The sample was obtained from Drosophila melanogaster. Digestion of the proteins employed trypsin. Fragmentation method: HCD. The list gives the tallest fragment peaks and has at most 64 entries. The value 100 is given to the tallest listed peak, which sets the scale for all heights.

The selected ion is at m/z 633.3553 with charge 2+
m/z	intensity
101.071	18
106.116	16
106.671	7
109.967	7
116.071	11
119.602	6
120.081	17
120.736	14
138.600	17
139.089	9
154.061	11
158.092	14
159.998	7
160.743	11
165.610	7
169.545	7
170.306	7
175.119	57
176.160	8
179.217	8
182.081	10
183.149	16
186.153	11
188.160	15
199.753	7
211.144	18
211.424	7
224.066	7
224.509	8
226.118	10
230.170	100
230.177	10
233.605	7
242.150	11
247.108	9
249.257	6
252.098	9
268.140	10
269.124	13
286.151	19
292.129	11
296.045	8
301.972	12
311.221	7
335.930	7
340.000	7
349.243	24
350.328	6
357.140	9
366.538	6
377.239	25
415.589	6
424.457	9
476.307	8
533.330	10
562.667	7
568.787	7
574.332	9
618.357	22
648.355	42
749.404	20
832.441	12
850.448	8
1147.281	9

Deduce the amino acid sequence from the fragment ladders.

The precursor sits at m/z 633.3553 with charge 2+, so the neutral mass is 1264.696 Da.

The b ions, taken from the N-terminus, build up from a proton (1.007):
b1 377.239: +376.232 = F with the terminal +229.16
b2 476.307: +99.068 = V
b3 533.330: +57.023 = G
b4 648.355: +115.025 = D
b5 749.404: +101.049 = T
b6 850.448: +101.044 = T
MH+ less water exceeds the last b ion by 397.24, corresponding to an unassigned stretch

Result: [TMT6plex]-FVGDTT<397.24>, incomplete where a mass is shown.

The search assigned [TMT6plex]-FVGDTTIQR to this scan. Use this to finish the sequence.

Gap 397.24 -> IQR (397.244)
Total: 1264.698 Da calculated, 1264.696 Da from the precursor.

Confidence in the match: firm, 99%
Annotated peaks:
101.07	imm Q
120.08	imm F
158.09	y1-NH3
175.12	y1
230.17	tag ion
286.15	y2-NH3
349.24	a1
377.24	b1
476.31	b2
533.33	b3
618.36	y5
648.36	b4
749.40	b5
832.44	b6-H2O
850.45	b6